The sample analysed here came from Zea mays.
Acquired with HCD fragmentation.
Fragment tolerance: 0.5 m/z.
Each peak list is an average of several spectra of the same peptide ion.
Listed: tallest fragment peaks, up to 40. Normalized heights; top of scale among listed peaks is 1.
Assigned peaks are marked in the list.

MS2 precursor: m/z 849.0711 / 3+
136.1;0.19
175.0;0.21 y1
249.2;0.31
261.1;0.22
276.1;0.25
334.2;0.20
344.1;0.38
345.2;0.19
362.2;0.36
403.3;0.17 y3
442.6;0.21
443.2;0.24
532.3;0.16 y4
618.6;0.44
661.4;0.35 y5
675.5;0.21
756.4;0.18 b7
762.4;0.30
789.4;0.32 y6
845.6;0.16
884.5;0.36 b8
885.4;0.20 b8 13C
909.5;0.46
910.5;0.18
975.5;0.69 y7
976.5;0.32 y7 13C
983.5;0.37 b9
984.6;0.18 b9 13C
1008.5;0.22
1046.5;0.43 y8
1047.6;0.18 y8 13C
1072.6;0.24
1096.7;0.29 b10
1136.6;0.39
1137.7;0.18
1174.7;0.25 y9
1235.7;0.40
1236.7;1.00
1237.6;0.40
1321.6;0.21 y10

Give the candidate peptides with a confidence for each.
KPSEEANQVLQM[+15.9949]QAWQEEVER 0.99

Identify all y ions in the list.
y1, y3, y4, y5, y6, y7, y8, y9 and y10.

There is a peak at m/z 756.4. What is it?
The peak at m/z 756.4 is assigned to b7, which represents the first 7 residues (KPSEEAN), charge 1+.

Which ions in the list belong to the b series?
b7, b8, b9 and b10.